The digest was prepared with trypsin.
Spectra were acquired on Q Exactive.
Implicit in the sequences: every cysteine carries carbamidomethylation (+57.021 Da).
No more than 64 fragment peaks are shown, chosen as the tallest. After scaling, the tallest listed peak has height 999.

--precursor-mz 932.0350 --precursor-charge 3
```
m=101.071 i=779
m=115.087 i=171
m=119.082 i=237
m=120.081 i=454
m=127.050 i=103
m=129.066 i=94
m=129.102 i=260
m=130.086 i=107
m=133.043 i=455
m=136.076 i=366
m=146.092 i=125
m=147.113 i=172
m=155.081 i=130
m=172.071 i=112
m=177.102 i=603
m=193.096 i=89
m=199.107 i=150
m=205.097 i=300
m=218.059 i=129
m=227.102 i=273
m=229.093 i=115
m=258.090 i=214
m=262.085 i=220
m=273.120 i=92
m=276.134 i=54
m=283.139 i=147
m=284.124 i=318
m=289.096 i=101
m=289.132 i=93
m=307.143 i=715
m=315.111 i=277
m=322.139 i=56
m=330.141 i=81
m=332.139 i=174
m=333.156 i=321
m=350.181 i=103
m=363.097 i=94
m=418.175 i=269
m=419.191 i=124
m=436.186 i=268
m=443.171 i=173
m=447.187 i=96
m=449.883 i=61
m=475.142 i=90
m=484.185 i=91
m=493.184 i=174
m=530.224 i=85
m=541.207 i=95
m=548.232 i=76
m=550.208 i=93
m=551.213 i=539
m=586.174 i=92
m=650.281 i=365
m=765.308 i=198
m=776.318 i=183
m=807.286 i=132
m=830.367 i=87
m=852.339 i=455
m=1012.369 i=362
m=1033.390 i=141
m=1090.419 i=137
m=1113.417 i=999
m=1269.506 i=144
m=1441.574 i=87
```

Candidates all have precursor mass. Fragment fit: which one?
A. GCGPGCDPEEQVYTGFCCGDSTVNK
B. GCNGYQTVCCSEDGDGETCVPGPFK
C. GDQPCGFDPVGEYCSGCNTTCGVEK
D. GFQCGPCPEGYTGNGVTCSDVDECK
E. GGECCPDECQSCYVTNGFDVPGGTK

The answer is D. Series b and y, matched ions: 2 for A, 2 for B, 2 for C, 16 for D and 1 for E.

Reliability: high
Annotated peaks:
101.071 → Q immonium
120.081 → F immonium
129.102 → y1-H2O
130.086 → y1-NH3
133.043 → C(cam) immonium
136.076 → Y immonium
147.113 → y1
155.081 → int(GP)
172.071 → int(GN)
177.102 → a2
199.107 → int(PE-CO)
205.097 → b2
218.059 → int(CG)
227.102 → int(PE)
229.093 → int(GNG)
258.090 → int(PC)
262.085 → int(TC)
273.120 → int(TGN)
276.134 → int(FQ)
284.124 → int(PEG)
289.096 → int(QC)
289.132 → y2-H2O
307.143 → y2
315.111 → int(CGP)
322.139 → int(GYT)
330.141 → int(TGNG)
333.156 → b3
363.097 → int(CSD)
418.175 → y3-H2O
436.186 → y3
443.171 → int(QCGP)
447.187 → int(PEGY)
475.142 → int(CGPC)
484.185 → int(PCPE)
493.184 → b4
541.207 → int(PCPEG)
548.232 → int(PEGYT)
550.208 → b5
551.213 → y4
650.281 → y5
765.308 → y6
807.286 → b7
852.339 → y7
1012.369 → y8
1033.390 → b9
1113.417 → y9
1269.506 → y11